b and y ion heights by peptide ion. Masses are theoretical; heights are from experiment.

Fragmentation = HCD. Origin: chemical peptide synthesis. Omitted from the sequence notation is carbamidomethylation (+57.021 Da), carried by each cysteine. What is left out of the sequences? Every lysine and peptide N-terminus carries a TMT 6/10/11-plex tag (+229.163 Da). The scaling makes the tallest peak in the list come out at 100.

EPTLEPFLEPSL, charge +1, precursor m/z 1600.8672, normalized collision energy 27
359.21 13 b(1)
557.31 5 b(3)
670.40 16 b(4)
799.44 92 b(5)
802.43 20 y(7)
896.49 5 b(6)
1043.56 16 b(7)
1156.65 30 b(8)
1242.66 18 y(11)
1285.69 100 b(9)
1382.74 3 b(10)
1469.77 4 b(11)

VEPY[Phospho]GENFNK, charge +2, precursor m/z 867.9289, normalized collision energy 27
329.24 38 b(1)
376.28 11 y(1)
458.28 100 b(2)
490.32 5 y(2)
637.39 4 y(3)
639.29 4 y(8)(2+)
703.81 1 y(9)(2+)
751.43 6 y(4)
798.36 1 b(4)
937.49 3 y(6)
984.43 3 b(6)
1098.47 2 b(7)
1245.54 2 b(8)
1277.58 30 y(8)
1359.58 2 b(9)
1406.62 3 y(9)

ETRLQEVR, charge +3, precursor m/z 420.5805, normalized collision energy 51
175.12 100 y(1)
274.19 43 y(2)
308.68 21 b(3)(2+)
359.21 31 b(1)
403.23 7 y(3)
460.26 10 b(2)
531.29 8 y(4)
644.37 7 y(5)

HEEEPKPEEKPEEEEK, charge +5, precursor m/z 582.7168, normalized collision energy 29
184.12 15 b(1)(2+)
248.64 41 b(2)(2+)
313.16 93 b(3)(2+)
367.23 100 b(1)
376.28 71 y(1)
377.68 58 b(4)(2+)
403.56 31 b(6)(3+)
426.21 13 b(5)(2+)
495.25 14 y(6)(2+)
496.27 57 b(2)
505.32 56 y(2)
567.97 5 y(10)(3+)

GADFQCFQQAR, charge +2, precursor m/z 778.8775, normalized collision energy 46
175.12 33 y(1)
246.16 7 y(2)
287.19 17 b(1)
358.23 13 b(2)
374.21 4 y(3)
405.19 1 y(6)(2+)
473.26 100 b(3)
502.27 3 y(4)
620.32 27 b(4)
649.34 5 y(5)
748.38 24 b(5)
809.37 3 y(6)
908.41 7 b(6)
937.43 1 y(7)
1055.48 1 b(7)
1084.50 8 y(8)

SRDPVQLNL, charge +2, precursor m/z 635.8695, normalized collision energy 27
132.10 2 y(1)
246.14 20 y(2)
359.23 8 y(3)
392.73 5 b(5)(2+)
456.76 24 b(6)(2+)
473.30 4 b(2)
487.29 6 y(4)
513.30 42 b(7)(2+)
570.32 100 b(8)(2+)
588.33 74 b(3)
683.41 47 y(6)
784.45 9 b(5)
912.51 11 b(6)
1025.59 9 b(7)